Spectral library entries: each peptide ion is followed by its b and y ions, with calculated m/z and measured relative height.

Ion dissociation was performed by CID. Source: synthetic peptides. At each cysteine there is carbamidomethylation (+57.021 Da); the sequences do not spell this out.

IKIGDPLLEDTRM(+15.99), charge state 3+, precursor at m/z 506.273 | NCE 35
{667.272, 1000} y(5) / {425.773, 870} b(8)^2+ / {737.456, 620} b(7) / {538.229, 560} y(4) /
{390.681, 500} y(6)^2+ / {490.295, 440} b(9)^2+ / {638.316, 360} y(11)^2+ / {676.383, 340} b(12)^2+ /
{780.356, 320} y(6) / {369.231, 260} b(7)^2+ / {355.270, 250} b(3) / {547.808, 210} b(10)^2+ /
{495.750, 180} y(8)^2+ / {423.202, 170} y(3) / {850.540, 150} b(8) / {527.319, 100} b(5) /
{334.139, 90} y(5)^2+ / {624.372, 90} b(6) / {242.186, 70} b(2) / {322.154, 60} y(2) /
{412.292, 50} b(4) / {598.332, 50} b(11)^2+ / {166.053, 40} y(1) / {312.689, 40} b(6)^2+ /
{702.364, 40} y(12)^2+ / {553.263, 30} y(9)^2+ / {581.774, 30} y(10)^2+ / {269.618, 10} y(4)^2+ /
{979.582, 10} b(9)

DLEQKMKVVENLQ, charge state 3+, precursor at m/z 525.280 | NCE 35
{714.382, 1000} b(12)^2+ / {657.840, 230} b(11)^2+ / {536.297, 100} b(9)^2+ / {673.361, 70} y(11)^2+ /
{600.818, 60} b(10)^2+ / {486.219, 50} b(4) / {260.160, 40} y(2) / {229.118, 30} b(2) /
{503.246, 30} y(4) / {358.161, 20} b(3) / {701.383, 20} y(6) / {745.355, 20} b(6) /
{608.840, 10} y(10)^2+

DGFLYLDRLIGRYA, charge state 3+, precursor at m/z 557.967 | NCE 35
{676.888, 1000} y(11)^2+ / {620.346, 630} y(10)^2+ / {466.241, 390} y(4) / {538.814, 340} y(9)^2+ /
{320.124, 240} b(3) / {579.325, 210} y(5) / {603.830, 210} b(10)^2+ / {433.208, 140} b(4) /
{482.272, 140} y(8)^2+ / {547.287, 140} b(9)^2+ / {710.391, 120} b(12)^2+ / {490.745, 110} b(8)^2+ /
{750.422, 110} y(12)^2+ / {290.166, 80} y(5)^2+ / {596.271, 80} b(5) / {1093.568, 80} b(9) /
{692.409, 60} y(6) / {980.484, 50} b(8) / {424.759, 40} y(7)^2+ / {709.356, 40} b(6) /
{791.922, 40} b(13)^2+ / {632.340, 30} b(11)^2+ / {346.708, 20} y(6)^2+ / {778.933, 20} y(13)^2+ /
{824.383, 20} b(7) / {1076.621, 20} y(9) / {409.219, 10} y(3)

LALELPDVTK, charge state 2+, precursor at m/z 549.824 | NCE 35
{457.763, 1000} y(8)^2+ / {559.309, 780} y(5) / {672.393, 670} y(6) / {914.519, 610} y(8) /
{801.435, 580} y(7) / {427.255, 310} b(4) / {540.339, 180} b(5) / {185.128, 170} b(2) /
{298.213, 130} b(3) / {985.556, 70} y(9) / {851.487, 50} b(8) / {248.160, 30} y(2) /
{347.229, 30} y(3) / {493.282, 30} y(9)^2+ / {952.535, 30} b(9) / {462.256, 20} y(4) /
{752.419, 10} b(7)

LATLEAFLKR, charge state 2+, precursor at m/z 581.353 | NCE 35
{489.293, 1000} y(8)^2+ / {763.446, 790} y(6) / {634.404, 650} y(5) / {563.366, 620} y(4) /
{524.811, 600} y(9)^2+ / {977.578, 300} y(8) / {876.530, 280} y(7) / {438.769, 190} y(7)^2+ /
{416.298, 150} y(3) / {286.176, 130} b(3) / {175.119, 110} y(1) / {303.214, 100} y(2) /
{382.227, 80} y(6)^2+ / {746.408, 80} b(7) / {528.303, 70} b(5) / {987.587, 70} b(9) /
{185.128, 50} b(2) / {859.492, 50} b(8) / {399.260, 40} b(4) / {599.340, 40} b(6) /
{494.297, 30} b(9)^2+ / {1048.615, 30} y(9) / {317.705, 20} y(5)^2+

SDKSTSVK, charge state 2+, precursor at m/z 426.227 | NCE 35
{418.193, 1000} b(4) / {521.293, 740} y(5) / {325.198, 730} y(6)^2+ / {333.213, 330} y(3) /
{649.388, 330} y(6) / {382.711, 310} y(7)^2+ / {705.341, 190} b(7) / {331.161, 170} b(3) /
{147.113, 150} y(1) / {434.261, 110} y(4) / {203.066, 90} b(2) / {303.640, 90} b(6)^2+ /
{519.241, 80} b(5) / {246.181, 70} y(2) / {606.273, 70} b(6) / {217.634, 30} y(4)^2+ /
{209.600, 20} b(4)^2+ / {260.124, 20} b(5)^2+ / {353.174, 20} b(7)^2+ / {764.415, 20} y(7) /
{261.150, 10} y(5)^2+

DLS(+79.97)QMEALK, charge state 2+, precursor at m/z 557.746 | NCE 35
{260.197, 1000} y(2) / {886.374, 940} y(7) / {331.234, 860} y(3) / {500.233, 730} y(8)^2+ /
{460.277, 430} y(4) / {591.317, 300} y(5) / {229.118, 260} b(2) / {443.691, 210} y(7)^2+ /
{524.175, 200} b(4) / {719.376, 200} y(6) / {968.379, 200} b(8) / {396.117, 160} b(3) /
{855.295, 100} b(7) / {784.258, 90} b(6) / {655.216, 70} b(5) / {296.162, 30} y(5)^2+ /
{360.191, 20} y(6)^2+

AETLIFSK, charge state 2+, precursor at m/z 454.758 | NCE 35
{708.429, 1000} y(6) / {201.087, 350} b(2) / {494.297, 190} y(4) / {381.213, 160} y(3) /
{607.381, 160} y(5) / {528.303, 90} b(5) / {302.135, 80} b(3) / {415.219, 60} b(4) /
{234.145, 40} y(2) / {675.371, 40} b(6) / {354.718, 30} y(6)^2+ / {419.239, 20} y(7)^2+ /
{762.403, 20} b(7) / {837.472, 10} y(7)